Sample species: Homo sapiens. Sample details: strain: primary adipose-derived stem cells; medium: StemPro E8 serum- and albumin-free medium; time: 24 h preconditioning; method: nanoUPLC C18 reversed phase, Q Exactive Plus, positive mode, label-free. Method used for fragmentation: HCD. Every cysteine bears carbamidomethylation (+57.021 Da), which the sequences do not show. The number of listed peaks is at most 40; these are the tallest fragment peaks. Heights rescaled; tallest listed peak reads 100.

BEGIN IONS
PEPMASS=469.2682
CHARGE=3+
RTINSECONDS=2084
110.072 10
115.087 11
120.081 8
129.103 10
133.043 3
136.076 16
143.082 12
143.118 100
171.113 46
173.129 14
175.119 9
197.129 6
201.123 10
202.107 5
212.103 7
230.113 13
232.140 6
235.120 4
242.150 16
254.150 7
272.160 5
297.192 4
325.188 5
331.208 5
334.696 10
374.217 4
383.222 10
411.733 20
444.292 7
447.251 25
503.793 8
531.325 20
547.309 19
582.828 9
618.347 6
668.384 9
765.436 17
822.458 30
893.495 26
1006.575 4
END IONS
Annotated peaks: y1 175.119 | y2 232.140 | y3 331.208 | y4 444.292 | y5 531.325 | y6 668.384 | y6^2 334.696 | y7 765.436 | y7^2 383.222 | y8 822.458 | y8^2 411.733 | y9 893.495 | y9^2 447.251 | y10 1006.575 | y10^2 503.793 | y11^2 547.309 | y12^2 582.828 | y13^2 618.347 | b2 171.113 | b3 242.150 | y7-H2O^2 374.217 | a2 143.118 | int(AA-CO) 115.087 | int(AA) 143.082 | int(SL-CO) 173.129 | int(SL) 201.123 | int(AAS-H2O) 212.103 | int(AAS) 230.113 | int(PH) 235.120 | int(ASL-H2O) 254.150 | int(ASL) 272.160 | H immonium 110.072
Shortlist:
1) GLAASLAGPHSIVGR	high
Mods: none; Monoisotopic mass: 1404.7837 Da; Error: -0.7 ppm; Cleavages seen: 13 of 14; Source protein: Extracellular superoxide dismutase [Cu-Zn] (SOD3, P08294); Residues: 162-176; Protein's organism: Homo sapiens; Neutral mass: 1404.783 Da